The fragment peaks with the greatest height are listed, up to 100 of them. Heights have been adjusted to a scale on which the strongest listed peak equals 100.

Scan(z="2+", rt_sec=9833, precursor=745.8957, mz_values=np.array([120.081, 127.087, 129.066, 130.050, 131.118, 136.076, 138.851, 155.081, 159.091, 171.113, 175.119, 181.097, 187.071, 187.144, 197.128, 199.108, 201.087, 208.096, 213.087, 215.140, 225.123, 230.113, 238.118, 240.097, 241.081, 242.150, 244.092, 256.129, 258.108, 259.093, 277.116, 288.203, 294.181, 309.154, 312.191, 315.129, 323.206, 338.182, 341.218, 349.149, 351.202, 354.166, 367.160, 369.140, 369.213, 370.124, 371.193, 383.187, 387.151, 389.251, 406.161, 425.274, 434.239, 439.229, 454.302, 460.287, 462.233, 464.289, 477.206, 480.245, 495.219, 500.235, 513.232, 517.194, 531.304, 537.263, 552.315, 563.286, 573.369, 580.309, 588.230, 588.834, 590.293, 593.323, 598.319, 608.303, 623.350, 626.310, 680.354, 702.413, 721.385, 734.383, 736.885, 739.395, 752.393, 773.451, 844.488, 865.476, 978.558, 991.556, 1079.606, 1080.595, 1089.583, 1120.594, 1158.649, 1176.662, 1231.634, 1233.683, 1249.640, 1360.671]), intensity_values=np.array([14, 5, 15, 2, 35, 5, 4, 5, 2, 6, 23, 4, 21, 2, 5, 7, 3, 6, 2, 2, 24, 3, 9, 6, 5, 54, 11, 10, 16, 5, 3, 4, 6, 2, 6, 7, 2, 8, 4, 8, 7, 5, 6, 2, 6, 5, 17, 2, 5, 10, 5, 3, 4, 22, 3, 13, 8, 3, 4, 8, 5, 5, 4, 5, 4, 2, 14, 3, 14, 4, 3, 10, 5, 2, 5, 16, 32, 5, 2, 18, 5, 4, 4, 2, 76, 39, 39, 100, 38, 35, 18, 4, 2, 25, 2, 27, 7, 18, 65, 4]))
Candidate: AGEGPTLIEALTYR (very high, 99%)
Modified residues: none; Formula: C66H107N17O22; Calculated monoisotopic mass: 1489.7777 Da; Mass error: -0.5 ppm; Share of listed intensity explained: 52%; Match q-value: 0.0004; Measured neutral mass: 1489.777 Da; Order taken from the database: A1-G2
Annotated peaks: 175.119 is y1, 338.182 is y2, 439.229 is y3, 552.315 is y4, 623.350 is y5, 752.393 is y6, 865.476 is y7, 978.558 is y8, 1079.606 is y9, 1176.662 is y10, 588.834 is y10²⁺, 1233.683 is y11, 129.066 is b2, 258.108 is b3, 315.129 is b4, 513.232 is b6, 626.310 is b7, 739.395 is b8, 734.383 is y6-H2O, 531.304 is y9-H2O²⁺, 1158.649 is y10-H2O, 240.097 is b3-H2O, 495.219 is b6-H2O, 608.303 is b7-H2O, 721.385 is b8-H2O, 230.113 is a3, 598.319 is a7, 736.885 is precursor-H2O²⁺, 127.087 is internal GP-CO, 155.081 is internal GP, 171.113 is internal PT-CO, 181.097 is internal PT-H2O, 187.071 is internal GE, 187.144 is internal TL-CO, 197.128 is internal TL-H2O, 199.108 is internal PT, 201.087 is internal EA, 215.140 is internal TL, 238.118 is internal GPT-H2O, 244.092 is internal GEG, 256.129 is internal GPT, 294.181 is internal PTL-H2O, 312.191 is internal PTL, 369.213 is internal GPTL, 425.274 is internal PTLI, 136.076 is immonium Y
Probable co-eluting peptide: LQEEFAAELATLR (2+, m/z 745.90): 242.150 is b2, 288.203 is y2, 371.193 is b3, 389.251 is y3, 460.287 is y4, 500.235 is b4, 573.369 is y5, 702.413 is y6, 773.451 is y7, 844.488 is y8, 991.556 is y9, 1120.594 is y10, 1249.640 is y11

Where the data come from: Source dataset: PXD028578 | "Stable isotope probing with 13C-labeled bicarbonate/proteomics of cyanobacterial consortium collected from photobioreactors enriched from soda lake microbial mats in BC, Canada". organism=Phormidium sp. OSCR. The sample: material: cell pellet; treatment: 13C-bicarbonate (2% 13C); setting: stirred photobioreactor, 16:8 h light:dark. Peptides were generated by digestion with trypsin. Fragment spectra were generated by HCD and measured on Q Exactive.